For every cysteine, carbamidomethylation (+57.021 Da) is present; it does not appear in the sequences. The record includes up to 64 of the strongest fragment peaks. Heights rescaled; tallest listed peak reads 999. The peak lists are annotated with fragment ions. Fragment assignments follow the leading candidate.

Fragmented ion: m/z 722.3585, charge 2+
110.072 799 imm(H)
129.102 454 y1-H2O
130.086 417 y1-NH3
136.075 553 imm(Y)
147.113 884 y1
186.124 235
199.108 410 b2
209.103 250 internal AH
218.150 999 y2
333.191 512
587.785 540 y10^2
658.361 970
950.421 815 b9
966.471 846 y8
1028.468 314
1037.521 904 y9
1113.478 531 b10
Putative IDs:
* TPAHAVDEEYIAK	99%
Mods: none
Formula: C64H98N16O22
Calculated monoisotopic mass: 1442.7042 Da
Precursor error: -1.2 ppm
Intensity explained: 81%
Bond coverage: 8 of 12
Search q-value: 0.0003
Taxon: Solanum lycopersicum
Order not fixed by the main ion series: T1-P2, V6-E9

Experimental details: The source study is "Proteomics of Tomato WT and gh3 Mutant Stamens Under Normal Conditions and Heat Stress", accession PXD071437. The specimen is from Solanum lycopersicum. The sample: strain: Micro-Tom; material: stamens from 10 mm floral buds. Protein cleavage by trypsin. Instrument | Q Exactive.